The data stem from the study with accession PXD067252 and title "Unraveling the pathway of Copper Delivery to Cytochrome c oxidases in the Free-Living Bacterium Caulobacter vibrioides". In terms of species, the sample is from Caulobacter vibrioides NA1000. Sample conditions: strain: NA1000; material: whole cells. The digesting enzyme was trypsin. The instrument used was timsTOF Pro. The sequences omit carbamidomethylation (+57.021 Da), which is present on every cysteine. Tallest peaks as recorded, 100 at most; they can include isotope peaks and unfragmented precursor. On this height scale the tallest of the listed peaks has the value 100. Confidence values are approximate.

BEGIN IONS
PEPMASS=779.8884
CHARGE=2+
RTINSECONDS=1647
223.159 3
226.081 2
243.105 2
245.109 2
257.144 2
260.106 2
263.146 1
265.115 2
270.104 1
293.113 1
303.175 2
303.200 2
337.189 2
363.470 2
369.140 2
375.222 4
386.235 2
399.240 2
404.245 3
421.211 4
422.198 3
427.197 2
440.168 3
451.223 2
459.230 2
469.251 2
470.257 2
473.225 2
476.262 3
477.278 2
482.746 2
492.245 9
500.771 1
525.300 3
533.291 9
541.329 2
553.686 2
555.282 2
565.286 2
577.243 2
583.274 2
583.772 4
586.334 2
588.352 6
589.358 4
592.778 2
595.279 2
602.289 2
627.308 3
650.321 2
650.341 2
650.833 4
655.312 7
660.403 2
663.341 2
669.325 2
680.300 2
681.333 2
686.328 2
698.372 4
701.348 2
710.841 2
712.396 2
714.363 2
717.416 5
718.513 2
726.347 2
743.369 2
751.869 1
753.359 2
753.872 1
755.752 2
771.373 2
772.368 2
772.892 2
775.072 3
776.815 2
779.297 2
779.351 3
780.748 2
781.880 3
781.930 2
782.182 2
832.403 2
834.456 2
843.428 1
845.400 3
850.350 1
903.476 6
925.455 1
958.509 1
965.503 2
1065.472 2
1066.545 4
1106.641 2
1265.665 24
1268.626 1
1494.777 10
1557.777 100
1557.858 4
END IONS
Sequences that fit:
* MQGLM[+15.9949]QHGALTLDK - moderate, 80%
* something unlisted - very low, 20%
Precursor neutral mass: 1557.762 Da
Explained peaks:
mz,ion
245.109,y2-NH3
260.106,b2
375.222,y3
476.262,y4
565.286,y10 2+
577.243,b5
583.772,b11-H2O 2+
592.778,b11 2+
650.341,y12 2+
660.403,y6
714.363,y13 2+
717.416,y7
771.373,prec-NH3 2+
965.503,y9-NH3